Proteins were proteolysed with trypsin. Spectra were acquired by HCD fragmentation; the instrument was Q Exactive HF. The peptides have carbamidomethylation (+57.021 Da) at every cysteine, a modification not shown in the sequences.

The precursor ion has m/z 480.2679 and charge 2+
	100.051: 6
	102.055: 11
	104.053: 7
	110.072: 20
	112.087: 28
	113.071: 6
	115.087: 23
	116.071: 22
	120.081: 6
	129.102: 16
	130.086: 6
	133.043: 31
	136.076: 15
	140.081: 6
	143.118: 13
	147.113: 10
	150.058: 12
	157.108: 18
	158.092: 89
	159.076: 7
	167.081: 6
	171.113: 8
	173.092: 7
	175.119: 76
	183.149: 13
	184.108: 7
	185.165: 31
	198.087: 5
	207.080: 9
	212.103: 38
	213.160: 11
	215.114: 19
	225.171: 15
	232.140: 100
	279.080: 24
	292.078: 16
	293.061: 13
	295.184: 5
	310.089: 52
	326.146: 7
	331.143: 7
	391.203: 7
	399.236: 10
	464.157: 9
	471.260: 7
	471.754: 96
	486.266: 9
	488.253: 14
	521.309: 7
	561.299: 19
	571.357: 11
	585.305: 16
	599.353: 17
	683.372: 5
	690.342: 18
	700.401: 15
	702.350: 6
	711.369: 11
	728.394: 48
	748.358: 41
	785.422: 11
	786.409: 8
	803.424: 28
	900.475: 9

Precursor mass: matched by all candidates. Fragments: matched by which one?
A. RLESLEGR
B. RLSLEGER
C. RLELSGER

Selected: A, RLESLEGR. Matched b and y ions: 10 for A, 5 for B and 7 for C.

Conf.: high
Annotated peaks:
m/z 232.140: y2
m/z 471.754: precursor-NH3^2
m/z 158.092: y1-NH3
m/z 175.119: y1
m/z 728.394: b6
m/z 112.087: R-NH3 immonium
m/z 803.424: y7
m/z 215.114: y2-NH3
m/z 561.299: y5
m/z 157.108: y1-H2O
m/z 690.342: y6
m/z 599.353: b5
m/z 700.401: a6
m/z 102.055: E immonium
m/z 711.369: b6-NH3
m/z 571.357: a5
m/z 785.422: b7
m/z 399.236: b3
m/z 486.266: b4
m/z 471.260: precursor-H2O^2